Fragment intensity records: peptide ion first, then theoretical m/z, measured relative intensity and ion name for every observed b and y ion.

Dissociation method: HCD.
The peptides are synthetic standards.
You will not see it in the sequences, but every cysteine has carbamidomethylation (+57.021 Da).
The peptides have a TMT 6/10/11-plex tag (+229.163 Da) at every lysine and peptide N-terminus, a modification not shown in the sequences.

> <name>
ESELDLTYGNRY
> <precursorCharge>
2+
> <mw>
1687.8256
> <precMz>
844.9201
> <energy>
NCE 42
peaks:
mz[182.081]=20 "y1"
mz[338.182]=50 "y2"
mz[359.213]=220 "b1"
mz[446.245]=140 "b2"
mz[452.225]=30 "y3"
mz[509.247]=100 "y4"
mz[575.287]=400 "b3"
mz[672.310]=80 "y5"
mz[688.371]=120 "b4"
mz[773.358]=50 "y6"
mz[803.398]=1000 "b5"
mz[886.442]=340 "y7"
mz[916.482]=160 "b6"
mz[1001.469]=40 "y8"
mz[1017.530]=80 "b7"
mz[1114.553]=40 "y9"
mz[1237.615]=30 "b9"
mz[1330.627]=60 "y11"
END

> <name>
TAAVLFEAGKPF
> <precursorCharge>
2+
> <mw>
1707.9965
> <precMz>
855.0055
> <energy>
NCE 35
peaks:
mz[263.139]=160 "y2"
mz[331.218]=410 "b1"
mz[402.255]=500 "b2"
mz[473.292]=1000 "b3"
mz[572.361]=920 "b4"
mz[620.397]=80 "y3"
mz[677.418]=240 "y4"
mz[685.445]=580 "b5"
mz[723.940]=720 "b10²⁺"
mz[748.456]=250 "y5"
mz[772.466]=20 "b11²⁺"
mz[832.513]=220 "b6"
mz[877.498]=140 "y6"
mz[961.556]=230 "b7"
mz[1024.567]=160 "y7"
mz[1032.593]=100 "b8"
mz[1089.614]=80 "b9"
mz[1137.651]=150 "y8"
mz[1236.719]=50 "y9"
mz[1307.756]=30 "y10"
mz[1378.793]=30 "y11"
END

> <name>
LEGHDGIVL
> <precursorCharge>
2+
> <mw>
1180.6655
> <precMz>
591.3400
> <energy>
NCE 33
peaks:
mz[231.170]=40 "y2"
mz[333.692]=40 "b4²⁺"
mz[391.206]=170 "b5²⁺"
mz[419.716]=1000 "b6²⁺"
mz[420.217]=300 "y8²⁺"
mz[472.297]=20 "b2"
mz[476.258]=430 "b7²⁺"
mz[525.793]=120 "b8²⁺"
mz[529.318]=20 "b3"
mz[666.377]=30 "b4"
mz[781.404]=20 "b5"
mz[838.426]=40 "b6"
mz[839.426]=10 "y8"
mz[951.510]=30 "b7"
END

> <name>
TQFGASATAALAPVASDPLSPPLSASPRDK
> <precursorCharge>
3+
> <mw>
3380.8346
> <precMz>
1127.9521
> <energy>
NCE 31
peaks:
mz[331.218]=30 "b1"
mz[372.732]=20 "y4²⁺"
mz[376.276]=120 "y1"
mz[416.248]=20 "y5²⁺"
mz[459.276]=40 "b2"
mz[495.283]=20 "y7²⁺"
mz[600.351]=20 "y9²⁺"
mz[606.345]=40 "b3"
mz[648.877]=490 "y10²⁺"
mz[663.366]=30 "b4"
mz[692.393]=110 "y11²⁺"
mz[734.403]=80 "b5"
mz[744.457]=30 "y4"
mz[748.935]=10 "y12²⁺"
mz[797.462]=1000 "y13²⁺"
mz[821.435]=50 "b6"
mz[831.489]=30 "y5"
mz[892.473]=80 "b7"
mz[898.491]=40 "y15²⁺"
mz[902.526]=20 "y6"
mz[934.010]=50 "y16²⁺"
mz[989.558]=40 "y7"
mz[993.520]=70 "b8"
mz[1032.070]=200 "y18²⁺"
mz[1064.557]=110 "b9"
mz[1067.589]=60 "y19²⁺"
mz[1102.642]=10 "y8"
mz[1124.131]=20 "y20²⁺"
mz[1135.594]=200 "b10"
mz[1159.650]=10 "y21²⁺"
mz[1195.168]=10 "y22²⁺"
mz[1199.695]=70 "y9"
mz[1245.692]=20 "y23²⁺"
mz[1248.679]=220 "b11"
mz[1296.747]=380 "y10"
mz[1319.716]=440 "b12"
mz[1383.779]=70 "y11"
mz[1496.863]=20 "y12"
mz[1503.790]=30 "b29²⁺"
mz[1515.837]=20 "b14"
mz[1586.874]=20 "b15"
mz[1593.916]=150 "y13"
mz[1708.943]=20 "y14"
mz[1788.933]=120 "b17"
mz[1795.975]=40 "y15"
mz[1867.012]=20 "y16"
END

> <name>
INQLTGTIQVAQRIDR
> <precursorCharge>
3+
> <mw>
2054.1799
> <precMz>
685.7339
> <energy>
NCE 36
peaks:
mz[175.119]=958 "y1"
mz[290.146]=43 "y2"
mz[343.254]=234 "b1"
mz[344.198]=21 "y5²⁺"
mz[379.717]=21 "y6²⁺"
mz[403.230]=64 "y3"
mz[429.251]=43 "y7²⁺"
mz[457.297]=149 "b2"
mz[493.281]=43 "y8²⁺"
mz[549.823]=64 "y9²⁺"
mz[585.356]=383 "b3"
mz[600.346]=21 "y10²⁺"
mz[628.857]=43 "y11²⁺"
mz[679.381]=106 "y12²⁺"
mz[698.440]=277 "b4"
mz[735.923]=106 "y13²⁺"
mz[758.427]=64 "y6"
mz[799.488]=149 "b5"
mz[799.952]=106 "y14²⁺"
mz[826.986]=85 "b13²⁺"
mz[856.509]=149 "b6"
mz[856.974]=511 "y15²⁺"
mz[857.495]=362 "y7"
mz[883.528]=43 "b14²⁺"
mz[941.041]=1000 "b15²⁺"
mz[957.557]=298 "b7"
mz[985.554]=43 "y8"
mz[1070.641]=128 "b8"
mz[1198.699]=85 "b9"
mz[1199.686]=43 "y10"
END

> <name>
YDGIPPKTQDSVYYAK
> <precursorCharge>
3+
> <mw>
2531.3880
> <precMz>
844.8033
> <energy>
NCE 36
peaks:
mz[376.276]=323 "y1"
mz[393.234]=123 "b1"
mz[447.313]=185 "y2"
mz[508.260]=446 "b2"
mz[565.282]=446 "b3"
mz[610.376]=200 "y3"
mz[615.368]=108 "b7²⁺"
mz[665.892]=46 "b8²⁺"
mz[678.366]=631 "b4"
mz[729.922]=31 "b9²⁺"
mz[773.440]=246 "y4"
mz[775.419]=62 "b5"
mz[787.435]=415 "b10²⁺"
mz[830.951]=169 "b11²⁺"
mz[872.508]=185 "y5"
mz[879.496]=154 "y11²⁺"
mz[880.485]=123 "b12²⁺"
mz[928.022]=1000 "y12²⁺"
mz[959.540]=354 "y6"
mz[962.017]=77 "b13²⁺"
mz[1013.075]=108 "y14²⁺"
mz[1043.548]=46 "b14²⁺"
mz[1070.588]=62 "y15²⁺"
mz[1074.567]=92 "y7"
mz[1079.067]=31 "b15²⁺"
mz[1202.625]=46 "y8"
mz[1303.673]=92 "y9"
mz[1757.984]=15 "y11"
mz[1855.037]=15 "y12"
END

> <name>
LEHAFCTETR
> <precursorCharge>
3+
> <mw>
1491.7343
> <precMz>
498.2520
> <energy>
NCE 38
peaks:
mz[175.119]=180 "y1"
mz[276.167]=270 "y2"
mz[305.182]=910 "b3²⁺"
mz[340.700]=230 "b4²⁺"
mz[343.254]=120 "b1"
mz[405.209]=50 "y3"
mz[414.234]=50 "b5²⁺"
mz[472.297]=1000 "b2"
mz[494.250]=20 "b6²⁺"
mz[506.257]=190 "y4"
mz[511.230]=20 "y8²⁺"
mz[609.356]=230 "b3"
mz[666.288]=370 "y5"
mz[680.393]=100 "b4"
mz[813.356]=300 "y6"
mz[827.461]=10 "b5"
mz[884.393]=130 "y7"
END

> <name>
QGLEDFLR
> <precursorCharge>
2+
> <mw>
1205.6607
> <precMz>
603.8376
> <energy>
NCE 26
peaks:
mz[175.119]=340 "y1"
mz[288.203]=20 "y2"
mz[358.229]=140 "b1"
mz[415.250]=40 "b2"
mz[435.271]=900 "y3"
mz[528.334]=50 "b3"
mz[550.298]=150 "y4"
mz[657.377]=170 "b4"
mz[679.341]=20 "y5"
mz[772.404]=1000 "b5"
mz[792.425]=30 "y6"
mz[849.446]=200 "y7"
mz[919.472]=250 "b6"
mz[1032.556]=250 "b7"
END

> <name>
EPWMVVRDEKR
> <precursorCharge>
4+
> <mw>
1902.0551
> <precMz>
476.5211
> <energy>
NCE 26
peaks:
mz[175.119]=148 "y1"
mz[266.692]=1000 "y2²⁺"
mz[331.213]=967 "y3²⁺"
mz[359.213]=164 "b1"
mz[377.566]=16 "y7³⁺"
mz[388.727]=49 "y4²⁺"
mz[456.266]=98 "b2"
mz[466.777]=16 "y5²⁺"
mz[515.624]=361 "y10³⁺"
mz[564.315]=16 "b7²⁺"
mz[565.846]=98 "y7²⁺"
mz[576.988]=344 "b10³⁺"
mz[621.829]=951 "b8²⁺"
mz[631.366]=98 "y8²⁺"
mz[642.345]=180 "b3"
mz[686.350]=754 "b9²⁺"
mz[772.932]=33 "y10²⁺"
mz[773.385]=98 "b4"
END

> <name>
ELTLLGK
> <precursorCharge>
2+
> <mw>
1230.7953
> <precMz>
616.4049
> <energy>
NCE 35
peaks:
mz[359.213]=1000 "b1"
mz[376.276]=260 "y1"
mz[433.297]=880 "y2"
mz[472.297]=470 "b2"
mz[546.381]=540 "y3"
mz[573.345]=520 "b3"
mz[659.465]=280 "y4"
mz[686.429]=410 "b4"
mz[760.513]=300 "y5"
mz[799.513]=260 "b5"
mz[856.534]=60 "b6"
mz[873.597]=220 "y6"
END

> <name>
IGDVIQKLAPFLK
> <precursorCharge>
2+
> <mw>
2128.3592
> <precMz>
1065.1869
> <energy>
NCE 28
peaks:
mz[343.254]=130 "b1"
mz[376.276]=450 "y1"
mz[489.360]=130 "y2"
mz[515.303]=470 "b3"
mz[614.371]=90 "b4"
mz[636.428]=30 "y3"
mz[698.950]=230 "b9²⁺"
mz[701.963]=70 "y8²⁺"
mz[727.455]=140 "b5"
mz[733.481]=1000 "y4"
mz[758.505]=80 "y9²⁺"
mz[804.518]=310 "y5"
mz[808.039]=540 "y10²⁺"
mz[821.011]=80 "b11²⁺"
mz[855.514]=100 "b6"
mz[865.553]=60 "y11²⁺"
mz[877.553]=300 "b12²⁺"
mz[894.063]=240 "y12²⁺"
mz[917.602]=180 "y6"
mz[1212.772]=130 "b7"
mz[1274.860]=50 "y7"
mz[1325.856]=170 "b8"
mz[1396.893]=370 "b9"
mz[1402.919]=40 "y8"
mz[1516.003]=30 "y9"
mz[1615.071]=100 "y10"
mz[1754.098]=70 "b12"
END

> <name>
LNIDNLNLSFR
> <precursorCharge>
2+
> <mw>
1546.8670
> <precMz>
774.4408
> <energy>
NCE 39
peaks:
mz[175.119]=750 "y1"
mz[322.187]=160 "y2"
mz[343.254]=810 "b1"
mz[409.219]=170 "y3"
mz[457.297]=620 "b2"
mz[522.303]=130 "y4"
mz[570.381]=230 "b3"
mz[636.346]=110 "y5"
mz[685.408]=750 "b4"
mz[749.430]=120 "y6"
mz[799.451]=620 "b5"
mz[863.473]=1000 "y7"
mz[912.535]=230 "b6"
mz[978.500]=200 "y8"
mz[1026.578]=280 "b7"
mz[1091.584]=100 "y9"
mz[1139.662]=70 "b8"
mz[1205.627]=310 "y10"
mz[1226.694]=40 "b9"
mz[1373.763]=70 "b10"
END